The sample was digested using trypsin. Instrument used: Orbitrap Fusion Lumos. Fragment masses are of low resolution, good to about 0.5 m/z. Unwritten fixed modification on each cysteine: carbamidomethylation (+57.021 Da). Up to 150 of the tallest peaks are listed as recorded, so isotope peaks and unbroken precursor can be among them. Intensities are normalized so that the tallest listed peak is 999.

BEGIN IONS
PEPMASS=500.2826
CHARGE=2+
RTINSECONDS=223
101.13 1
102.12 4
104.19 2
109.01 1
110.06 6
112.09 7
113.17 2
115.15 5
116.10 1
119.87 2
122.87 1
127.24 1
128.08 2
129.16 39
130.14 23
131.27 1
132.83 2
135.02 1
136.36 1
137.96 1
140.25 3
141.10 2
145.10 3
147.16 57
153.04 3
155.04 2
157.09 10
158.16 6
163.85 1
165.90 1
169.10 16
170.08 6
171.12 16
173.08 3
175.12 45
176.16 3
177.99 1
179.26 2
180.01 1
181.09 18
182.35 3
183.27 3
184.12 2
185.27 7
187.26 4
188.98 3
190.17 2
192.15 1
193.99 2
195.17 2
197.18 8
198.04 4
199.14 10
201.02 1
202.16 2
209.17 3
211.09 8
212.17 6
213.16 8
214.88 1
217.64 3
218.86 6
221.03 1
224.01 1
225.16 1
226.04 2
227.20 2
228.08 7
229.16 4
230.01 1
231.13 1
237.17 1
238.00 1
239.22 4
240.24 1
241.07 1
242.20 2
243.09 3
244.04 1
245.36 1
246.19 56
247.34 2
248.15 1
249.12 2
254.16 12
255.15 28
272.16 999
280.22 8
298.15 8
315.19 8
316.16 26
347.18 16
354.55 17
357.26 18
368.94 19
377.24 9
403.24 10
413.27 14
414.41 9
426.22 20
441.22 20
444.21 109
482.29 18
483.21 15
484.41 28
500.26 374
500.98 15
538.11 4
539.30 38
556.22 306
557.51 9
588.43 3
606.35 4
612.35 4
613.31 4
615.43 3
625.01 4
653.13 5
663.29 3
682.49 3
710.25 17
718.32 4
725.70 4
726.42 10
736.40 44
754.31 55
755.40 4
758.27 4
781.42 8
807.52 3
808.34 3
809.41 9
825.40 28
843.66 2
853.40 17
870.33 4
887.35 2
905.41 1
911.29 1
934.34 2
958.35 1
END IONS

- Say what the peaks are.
  y1 +K 147.16 | y2 +V 246.19 | y4 +PT 444.21 | b6 556.22 | b8 +PT 754.31 | y4-H2O 426.22 | b6-NH3 539.30 | b8-H2O 736.40 | b8 isotope 755.40

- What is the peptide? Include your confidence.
  #1 RGGGIDPTVK - very high

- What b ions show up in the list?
  b6 and b8.

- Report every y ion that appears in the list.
  y1, y2 and y4.

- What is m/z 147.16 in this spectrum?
  m/z 147.16 is identified as y1, representing the last residue (K), charge 1+.

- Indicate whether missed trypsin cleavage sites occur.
  1, namely after R1.